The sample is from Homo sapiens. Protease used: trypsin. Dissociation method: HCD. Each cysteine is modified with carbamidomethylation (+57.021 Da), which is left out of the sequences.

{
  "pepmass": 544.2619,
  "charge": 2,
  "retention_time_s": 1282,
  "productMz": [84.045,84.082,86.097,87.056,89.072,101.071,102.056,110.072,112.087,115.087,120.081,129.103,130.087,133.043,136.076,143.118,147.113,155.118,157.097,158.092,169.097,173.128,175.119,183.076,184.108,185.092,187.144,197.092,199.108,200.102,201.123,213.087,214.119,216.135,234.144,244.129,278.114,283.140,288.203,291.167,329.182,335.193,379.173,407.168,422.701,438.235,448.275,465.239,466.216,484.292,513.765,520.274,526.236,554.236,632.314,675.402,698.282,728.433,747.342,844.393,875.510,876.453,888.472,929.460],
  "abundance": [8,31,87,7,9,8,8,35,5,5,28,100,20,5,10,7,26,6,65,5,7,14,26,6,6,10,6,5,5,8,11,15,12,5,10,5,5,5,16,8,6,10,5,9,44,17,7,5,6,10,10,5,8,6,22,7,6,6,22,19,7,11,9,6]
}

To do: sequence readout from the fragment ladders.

Neutral precursor mass: 1086.509 Da, from m/z 544.2619 at charge 2+.

y ladder (C-terminus first), start = water + proton (19.018):
y1 147.113: +128.095 = K
y2 234.144: +87.031 = S
y3 291.167: +57.023 = G
y4 438.235: +147.068 = F
y6 632.314: +194.079 = a gap (could be G + H, in either order)
y7 747.342: +115.028 = D
y8 844.393: +97.051 = P
From the last y ion to the intact peptide (MH+): 243.12 = a gap (could be D + K, or R + S, in either order)

b ladder, starting at 1.007 for a proton, read from the N-terminus:
b? 157.097: +156.090 = a gap (could be R, or G + V, in either order)
b? 244.129: +87.032 = S

That gives [156.090 Da]SPD[194.079 Da]FGSK; these steps do not settle the rest.

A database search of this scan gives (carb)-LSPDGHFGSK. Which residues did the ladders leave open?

The gap of 156.090 is (carb)-L, calculated 156.090.
The gap of 194.079 is GH, calculated 194.080.
Peptide mass: 1086.509 Da (calculated).

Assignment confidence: 99%
Fragment assignments: 147.113: y1; 234.144: y2; 291.167: y3; 438.235: y4; 632.314: y6; 747.342: y7; 844.393: y8; 422.701: y8^2; 466.216: y9^2; 157.097: b1; 244.129: b2; 130.087: y1-NH3; 129.103: a1; 216.135: a2; 185.092: int SP; 213.087: int PD; 407.168: int PDGH; 554.236: int PDGHF; 84.082: Imm-K-NH3; 86.097: Imm-L/I; 110.072: Imm-H; 120.081: Imm-F